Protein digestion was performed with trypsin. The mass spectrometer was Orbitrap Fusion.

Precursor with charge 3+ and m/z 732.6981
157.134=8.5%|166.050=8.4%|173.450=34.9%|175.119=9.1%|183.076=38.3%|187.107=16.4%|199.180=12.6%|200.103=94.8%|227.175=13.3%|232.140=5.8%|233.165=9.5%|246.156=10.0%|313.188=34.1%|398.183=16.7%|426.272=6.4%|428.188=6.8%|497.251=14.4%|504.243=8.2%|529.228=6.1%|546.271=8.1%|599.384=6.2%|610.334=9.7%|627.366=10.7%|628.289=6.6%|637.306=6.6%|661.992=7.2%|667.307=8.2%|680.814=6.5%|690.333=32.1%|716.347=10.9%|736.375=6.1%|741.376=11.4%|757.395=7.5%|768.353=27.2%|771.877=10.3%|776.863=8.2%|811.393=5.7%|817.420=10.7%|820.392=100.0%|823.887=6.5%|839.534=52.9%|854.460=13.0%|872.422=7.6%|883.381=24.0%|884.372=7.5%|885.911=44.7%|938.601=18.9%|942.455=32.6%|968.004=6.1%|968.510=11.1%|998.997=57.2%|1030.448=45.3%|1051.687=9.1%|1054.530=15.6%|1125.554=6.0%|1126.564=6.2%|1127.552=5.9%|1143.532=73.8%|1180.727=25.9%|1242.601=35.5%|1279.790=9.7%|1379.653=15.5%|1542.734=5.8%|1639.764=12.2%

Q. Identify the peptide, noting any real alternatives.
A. AQILMPYHVLFDTYEEAR (99%)

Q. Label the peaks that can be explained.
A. 175.12 (y1); 246.16 (y2); 504.24 (y4); 667.31 (y5); 768.35 (y6); 883.38 (y7); 1030.45 (y8); 1143.53 (y9); 1242.60 (y10); 1379.65 (y11); 690.33 (y11²⁺); 1542.73 (y12); 1639.76 (y13); 820.39 (y13²⁺); 885.91 (y14²⁺); 942.46 (y15²⁺); 999.00 (y16²⁺); 200.10 (b2); 313.19 (b3); 426.27 (b4); 811.39 (y13-H2O²⁺); 183.08 (b2-NH3); 199.18 (int IL-CO); 227.18 (int IL); 398.18 (int PYH); 497.25 (int PYHV); 610.33 (int PYHVL)

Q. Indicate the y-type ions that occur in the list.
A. y1, y2, y4, y5, y6, y7, y8, y9, y10, y11, y12, y13, y14, y15 and y16.